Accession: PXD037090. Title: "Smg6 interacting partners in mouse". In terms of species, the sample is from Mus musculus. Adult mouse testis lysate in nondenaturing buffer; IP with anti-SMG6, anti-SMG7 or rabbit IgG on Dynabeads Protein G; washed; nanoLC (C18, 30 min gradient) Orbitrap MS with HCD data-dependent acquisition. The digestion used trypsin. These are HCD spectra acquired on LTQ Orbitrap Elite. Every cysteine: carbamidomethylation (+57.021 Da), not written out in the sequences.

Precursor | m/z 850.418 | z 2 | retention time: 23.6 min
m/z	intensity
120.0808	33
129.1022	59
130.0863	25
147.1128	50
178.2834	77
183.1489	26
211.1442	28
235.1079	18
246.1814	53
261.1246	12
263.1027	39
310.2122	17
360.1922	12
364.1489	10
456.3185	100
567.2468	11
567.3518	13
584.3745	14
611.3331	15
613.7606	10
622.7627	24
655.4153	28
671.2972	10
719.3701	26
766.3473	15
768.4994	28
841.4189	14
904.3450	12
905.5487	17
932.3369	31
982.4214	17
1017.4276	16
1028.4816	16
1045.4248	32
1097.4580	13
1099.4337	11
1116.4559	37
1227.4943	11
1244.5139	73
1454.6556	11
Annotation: 456.3185 -> y4 | 1244.5139 -> b11 | 129.1022 -> y1-H2O | 246.1814 -> y2 | 147.1128 -> y1 | 263.1027 -> b2 | 1116.4559 -> b10 | 120.0808 -> Imm-F | 1045.4248 -> b9 | 932.3369 -> b8 | 768.4994 -> y7 | 655.4153 -> y6 | 211.1442 -> PL internal | 183.1489 -> PL-CO internal | 719.3701 -> y13^2 | 130.0863 -> y1-NH3 | 622.7627 -> b11^2 | 235.1079 -> a2 | 905.5487 -> y8 | 310.2122 -> PLV internal | 1017.4276 -> a9 | 611.3331 -> y11^2 | 584.3745 -> y5 | 841.4189 -> parent-H2O^2 | 567.3518 -> y5-NH3 | 904.3450 -> a8 | 1454.6556 -> b13 | 1227.4943 -> b11-NH3 | 1099.4337 -> b10-NH3 | 364.1489 -> b3 | 613.7606 -> b11-H2O^2 | 671.2972 -> b12^2
Top candidate: FDTDSDNHLAQPLVK
Estimated probability: 99%
Alternative assignments: none
PTMs: none | Chemical formula: C74H114N20O26 | Calculated mass: 1698.8213 Da | Bonds covered: 11 of 14 | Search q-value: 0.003 | From protein: ATP-dependent RNA helicase DDX4 (Ddx4, Q61496) | Species: Mus musculus | Measured neutral mass: 1698.821 Da | Peptide ends: one end was not made by the enzyme | Order taken from the database: F1-D2, S5-N7